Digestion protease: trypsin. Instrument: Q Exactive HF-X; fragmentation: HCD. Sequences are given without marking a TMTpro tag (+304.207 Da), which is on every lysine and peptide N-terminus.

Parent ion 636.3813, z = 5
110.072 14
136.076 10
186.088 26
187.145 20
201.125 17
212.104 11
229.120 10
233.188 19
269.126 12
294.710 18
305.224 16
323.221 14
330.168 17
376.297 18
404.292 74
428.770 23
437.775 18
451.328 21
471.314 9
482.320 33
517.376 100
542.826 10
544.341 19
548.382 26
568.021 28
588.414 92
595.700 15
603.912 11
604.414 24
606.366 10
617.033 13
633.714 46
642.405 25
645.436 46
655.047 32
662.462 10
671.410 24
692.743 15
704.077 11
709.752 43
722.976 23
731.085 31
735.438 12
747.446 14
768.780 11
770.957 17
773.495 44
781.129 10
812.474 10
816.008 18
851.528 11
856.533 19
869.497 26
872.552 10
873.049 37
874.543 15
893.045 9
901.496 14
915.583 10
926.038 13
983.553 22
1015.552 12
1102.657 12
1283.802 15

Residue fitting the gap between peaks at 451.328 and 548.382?
That is a gap of 97.054, so it matches proline (P) (residue mass 97.053).

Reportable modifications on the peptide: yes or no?
Yes. Modification list: oxidation on M11.

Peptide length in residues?
The peptide is 21 residues long.

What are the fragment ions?
int(GQ) at 186.088, int(LD-28) at 201.125, int(PN) at 212.104, int(LD) at 229.120, int(TLD) at 330.168, a1 at 376.297, b1 at 404.292, y1 at 451.328, y7(3+) at 482.320, b2 at 517.376, y9(3+) at 544.341, y2 at 548.382, y10(3+) at 568.021, b3 at 588.414, y11(3+) at 617.033, b4 at 645.436, y12(3+) at 655.047, y13(3+) at 692.743, y7(2+) at 722.976, y14(3+) at 731.085, y15(3+) at 768.780, b5 at 773.495, y9(2+) at 816.008, y10(2+) at 851.528, b6-18 at 856.533, b6 at 874.543, y5 at 915.583, b8 at 1102.657

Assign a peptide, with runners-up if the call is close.
VLAGQTLDINM[Oxidation]AGEPKPNRPK 0.99